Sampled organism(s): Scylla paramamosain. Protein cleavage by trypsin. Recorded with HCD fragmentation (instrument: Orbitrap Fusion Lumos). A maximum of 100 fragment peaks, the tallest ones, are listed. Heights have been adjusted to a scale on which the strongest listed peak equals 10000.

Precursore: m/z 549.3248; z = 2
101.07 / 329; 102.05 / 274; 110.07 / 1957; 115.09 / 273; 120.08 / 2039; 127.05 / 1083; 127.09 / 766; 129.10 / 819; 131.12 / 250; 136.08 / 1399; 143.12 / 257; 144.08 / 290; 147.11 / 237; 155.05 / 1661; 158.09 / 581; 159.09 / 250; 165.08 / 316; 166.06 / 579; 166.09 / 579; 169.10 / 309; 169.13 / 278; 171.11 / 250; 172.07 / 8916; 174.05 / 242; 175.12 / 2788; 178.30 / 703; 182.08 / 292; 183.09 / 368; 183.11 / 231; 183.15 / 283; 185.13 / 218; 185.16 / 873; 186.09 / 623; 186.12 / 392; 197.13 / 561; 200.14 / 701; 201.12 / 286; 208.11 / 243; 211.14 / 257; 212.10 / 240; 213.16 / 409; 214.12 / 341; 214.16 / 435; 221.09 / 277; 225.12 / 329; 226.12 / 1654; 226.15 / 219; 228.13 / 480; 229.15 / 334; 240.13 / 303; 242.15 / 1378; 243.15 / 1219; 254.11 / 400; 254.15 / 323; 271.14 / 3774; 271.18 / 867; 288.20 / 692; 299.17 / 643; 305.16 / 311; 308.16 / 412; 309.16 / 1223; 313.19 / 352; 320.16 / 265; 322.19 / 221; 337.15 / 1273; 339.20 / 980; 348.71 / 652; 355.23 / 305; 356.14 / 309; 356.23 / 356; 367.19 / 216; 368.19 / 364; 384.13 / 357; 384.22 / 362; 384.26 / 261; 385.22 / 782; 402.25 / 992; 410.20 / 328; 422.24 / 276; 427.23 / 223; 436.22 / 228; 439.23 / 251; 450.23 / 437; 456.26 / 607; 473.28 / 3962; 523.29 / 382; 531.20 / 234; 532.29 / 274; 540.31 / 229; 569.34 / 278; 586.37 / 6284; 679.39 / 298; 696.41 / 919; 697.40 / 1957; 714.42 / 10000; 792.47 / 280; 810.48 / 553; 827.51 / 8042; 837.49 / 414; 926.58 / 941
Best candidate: GNVLQIANIR (prob. 99%)
Mods: none; Chemical formula: C47H84N16O14; Theoretical neutral mass: 1096.6353 Da; Precursor error: -0.2 ppm; Backbone bonds with an ion: 8 of 9; Source protein: Ig-like domain-containing protein (O3P69_017703, A0AAW0TXX7); Observed mass: 1096.635 Da
Peaks accounted for: 101.07 = immonium Q | 144.08 = a2 | 155.05 = b2-NH3 | 158.09 = y1-NH3 | 172.07 = b2 | 175.12 = y1 | 185.13 = internal IA | 185.16 = internal VL-CO | 186.09 = internal AN | 186.12 = internal NV-CO | 200.14 = internal NI-CO | 213.16 = internal VL | 214.12 = internal NV | 214.16 = internal LQ-CO | 228.13 = internal NI | 242.15 = internal LQ | 243.15 = a3 | 254.11 = b3-NH3 | 271.14 = b3 | 271.18 = y2-NH3 | 288.20 = y2 | 299.17 = internal IAN | 313.19 = internal QIA | 355.23 = internal LQI | 356.23 = a4 | 367.19 = b4-NH3 | 384.22 = b4 | 385.22 = y3-NH3 | 402.25 = y3 | 427.23 = internal QIAN | 456.26 = y4-NH3 | 473.28 = y4 | 540.31 = precursor-H2O(2+) | 569.34 = y5-NH3 | 586.37 = y5 | 697.40 = y6-NH3 | 714.42 = y6 | 810.48 = y7-NH3 | 827.51 = y7 | 926.58 = y8